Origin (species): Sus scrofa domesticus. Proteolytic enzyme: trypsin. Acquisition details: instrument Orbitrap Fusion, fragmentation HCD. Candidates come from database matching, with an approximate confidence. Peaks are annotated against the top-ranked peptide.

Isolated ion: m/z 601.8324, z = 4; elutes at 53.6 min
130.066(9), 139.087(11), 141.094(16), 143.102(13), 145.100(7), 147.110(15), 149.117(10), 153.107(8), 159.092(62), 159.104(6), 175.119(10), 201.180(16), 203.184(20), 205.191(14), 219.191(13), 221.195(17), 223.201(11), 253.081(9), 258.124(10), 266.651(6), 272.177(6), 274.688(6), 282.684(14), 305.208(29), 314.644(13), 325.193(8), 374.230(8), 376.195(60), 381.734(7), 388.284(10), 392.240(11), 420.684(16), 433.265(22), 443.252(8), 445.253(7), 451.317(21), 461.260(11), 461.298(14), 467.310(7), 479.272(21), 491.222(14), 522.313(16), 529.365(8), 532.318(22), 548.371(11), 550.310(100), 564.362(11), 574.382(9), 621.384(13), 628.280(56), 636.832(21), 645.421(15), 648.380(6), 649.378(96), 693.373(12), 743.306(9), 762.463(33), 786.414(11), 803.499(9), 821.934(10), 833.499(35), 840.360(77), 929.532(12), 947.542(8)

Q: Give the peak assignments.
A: 175.119 (y1), 376.195 (y4), 491.222 (y5), 628.280 (y6), 314.644 (y6++), 743.306 (y7), 840.360 (y8), 420.684 (y8++), 636.832 (y9++), 693.373 (y10++), 786.414 (y11++), 821.934 (y12++), 392.240 (b1), 479.272 (b2), 550.310 (b3), 649.378 (b4), 762.463 (b5), 833.499 (b6), 461.260 (b2-H2O), 522.313 (a3), 621.384 (a4), 258.124 (int AW), 159.092 (imm. W)

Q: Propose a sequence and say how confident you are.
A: {"(itraq8)-SSAVLAWLK(itraq8)PDHDGGSR": "secure"}

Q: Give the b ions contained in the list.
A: b1, b2, b3, b4, b5 and b6.

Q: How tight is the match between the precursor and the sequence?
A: Theory gives m/z 601.8353; the error is then -4.8 ppm.